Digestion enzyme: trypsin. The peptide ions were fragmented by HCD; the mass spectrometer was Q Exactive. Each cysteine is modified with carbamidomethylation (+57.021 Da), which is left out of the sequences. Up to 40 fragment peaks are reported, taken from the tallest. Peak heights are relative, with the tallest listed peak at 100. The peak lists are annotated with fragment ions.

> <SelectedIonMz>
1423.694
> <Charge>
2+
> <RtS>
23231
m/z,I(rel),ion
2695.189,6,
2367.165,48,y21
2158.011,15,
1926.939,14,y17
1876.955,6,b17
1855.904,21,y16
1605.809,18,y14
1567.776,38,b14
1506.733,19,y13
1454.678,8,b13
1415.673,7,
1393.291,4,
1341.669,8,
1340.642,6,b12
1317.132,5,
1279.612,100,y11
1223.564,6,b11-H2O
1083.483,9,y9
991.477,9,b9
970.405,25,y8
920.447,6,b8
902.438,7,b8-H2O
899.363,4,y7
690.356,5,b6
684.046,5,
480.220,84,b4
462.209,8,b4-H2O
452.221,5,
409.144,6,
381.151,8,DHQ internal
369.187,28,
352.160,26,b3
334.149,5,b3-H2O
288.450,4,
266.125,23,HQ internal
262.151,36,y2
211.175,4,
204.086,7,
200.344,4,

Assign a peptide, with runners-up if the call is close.
* VDHQPITEASYVNIPVIAFCNTDSR	firm

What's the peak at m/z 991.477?
The identity of the m/z 991.477 peak is b9: the first 9 residues (VDHQPITEA), charge 1+.